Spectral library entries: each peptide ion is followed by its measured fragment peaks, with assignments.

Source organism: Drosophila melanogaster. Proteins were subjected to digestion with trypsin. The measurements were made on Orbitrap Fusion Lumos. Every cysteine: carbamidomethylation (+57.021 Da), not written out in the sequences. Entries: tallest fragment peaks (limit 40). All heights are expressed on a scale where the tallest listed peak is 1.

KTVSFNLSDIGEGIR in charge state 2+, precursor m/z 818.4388
<peaks>
[173.128, 0.012]
[345.224, 0.011] (y(3))
[531.287, 0.017] (y(5))
[644.372, 0.033] (y(6))
[645.366, 0.011]
[759.400, 0.013] (y(7))
[772.460, 0.012]
[846.432, 0.068] (y(8))
[959.514, 0.036] (y(9))
[974.521, 0.033]
[992.502, 0.025] (b(9))
[1073.560, 0.081] (y(10))
[1078.590, 0.010]
[1087.586, 0.014] (b(10)-H2O)
[1201.663, 0.011]
[1220.627, 0.060] (y(11))
[1307.657, 0.141] (y(12))
[1406.730, 0.084] (y(13))
[1435.739, 0.014]
[1435.760, 0.036]
[1507.768, 0.077] (y(14))
[1617.856, 0.107]
[1635.869, 1.000] (prec)
</peaks>
How sure: secure

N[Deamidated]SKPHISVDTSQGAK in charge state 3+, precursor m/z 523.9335
<peaks>
[147.112, 0.026] (y(1))
[159.112, 0.026]
[175.070, 0.045] (a(2))
[203.065, 0.027] (b(2))
[235.118, 0.072] (internal-PH)
[275.171, 0.034] (y(3))
[403.222, 0.023] (y(4))
[435.237, 0.025] (internal-PHIS)
[450.243, 0.039] (internal-SKPH)
[503.267, 0.027] (y(10)^2)
[547.266, 0.049] (b(5)-H2O)
[563.324, 0.046]
[565.273, 0.625] (b(5))
[591.310, 0.194] (y(6))
[649.326, 0.025]
[650.357, 0.162]
[678.361, 0.121] (b(6))
[706.336, 0.437] (y(7))
[727.889, 0.032] (y(14)^2)
[728.370, 0.024]
[747.365, 0.193] (b(7)-H2O)
[765.385, 0.250] (b(7))
[805.406, 0.297] (y(8))
[818.453, 0.029]
[846.447, 0.047] (b(8)-H2O)
[864.476, 0.066]
[874.422, 0.051] (y(9)-H2O)
[892.436, 0.795] (y(9))
[979.503, 0.195] (b(9))
[1005.518, 0.114] (y(10))
[1142.596, 0.108] (y(11))
[1221.622, 0.045] (y(12)-H2O)
[1239.633, 0.393] (y(12))
[1352.655, 0.038] (b(13))
[1367.732, 0.154] (y(13))
[1436.742, 0.061] (y(14)-H2O)
[1454.763, 0.288] (y(14))
[1533.762, 0.031]
[1551.772, 0.297]
[1569.803, 1.000]
</peaks>
How sure: secure

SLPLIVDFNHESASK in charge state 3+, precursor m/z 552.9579
<peaks>
[173.128, 0.216] (a(2))
[183.149, 0.130] (internal-LP-CO)
[199.181, 0.030]
[201.123, 0.044] (b(2))
[211.143, 0.142] (internal-LP)
[225.123, 0.020]
[226.082, 0.018]
[242.149, 0.111]
[243.107, 0.025]
[321.132, 0.031]
[324.229, 0.049] (internal-LPL)
[337.112, 0.016]
[341.218, 0.033]
[521.253, 0.016] (y(5))
[522.289, 0.024]
[538.333, 0.018]
[615.284, 0.017] (y(11)-NH3^2)
[621.358, 0.041]
[658.311, 0.023] (y(6))
[665.361, 0.082]
[729.872, 0.023]
[734.447, 0.068]
[764.429, 0.132]
[772.358, 0.020] (y(7))
[845.466, 0.037]
[862.500, 0.049]
[863.499, 0.349]
[919.419, 0.100] (y(8))
[920.480, 0.015]
[992.497, 0.038]
[1000.528, 0.042]
[1034.452, 0.220] (y(9))
[1034.466, 0.051]
[1069.568, 0.059]
[1133.505, 0.040]
[1133.519, 0.354] (y(10))
[1246.609, 0.512] (y(11))
[1359.696, 0.204] (y(12))
[1439.727, 0.071] (y(13)-NH3)
[1456.750, 1.000] (y(13))
</peaks>
How sure: secure